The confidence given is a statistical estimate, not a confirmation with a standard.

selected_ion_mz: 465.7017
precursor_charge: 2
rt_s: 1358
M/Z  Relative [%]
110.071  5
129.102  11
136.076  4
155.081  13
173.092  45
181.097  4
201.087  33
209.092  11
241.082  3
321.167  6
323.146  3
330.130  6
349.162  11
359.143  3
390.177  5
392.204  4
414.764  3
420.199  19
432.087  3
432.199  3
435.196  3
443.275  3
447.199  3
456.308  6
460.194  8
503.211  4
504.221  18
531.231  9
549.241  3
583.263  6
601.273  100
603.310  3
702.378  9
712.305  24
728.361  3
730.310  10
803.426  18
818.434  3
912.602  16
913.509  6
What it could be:
* AEEPGGHAY [very high]
Error: +1.0 ppm | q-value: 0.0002 | Protein match: Pleckstrin homology domain-containing family A member 6 (PLEKHA6, Q9Y2H5) | Measured neutral mass: 929.389 Da | Residues whose order the peaks leave open: A1-E2, H7-Y9
Labelled peaks: y_3 +HAY (390.177); y_4 +G (447.199); y_5 +G (504.221); y_6 +P (601.273); y_7 +E (730.310); b_2 +AE (201.087); b_3 +E (330.130); y_7-H2O (712.305); a_2 (173.092); internal-PG (155.081); internal-GGHA (323.146); internal-PGGH (349.162); internal-PGGHA (420.199); imm(H) (110.071); imm(Y) (136.076)

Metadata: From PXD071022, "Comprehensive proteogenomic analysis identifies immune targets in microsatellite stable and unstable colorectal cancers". The biological material was derived from Homo sapiens. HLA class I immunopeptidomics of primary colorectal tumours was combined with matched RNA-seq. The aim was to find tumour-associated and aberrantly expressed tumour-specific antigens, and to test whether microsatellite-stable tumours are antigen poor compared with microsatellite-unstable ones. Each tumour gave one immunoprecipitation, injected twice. Conditions of this sample: material: primary tumor tissue (colon); clinical group: colorectal signet ring cell carcinoma; extract: HLA class I peptides (W6/32 immunoprecipitation). The experiment did not involve protease digestion of the sample. Spectrometer: Orbitrap Ascend.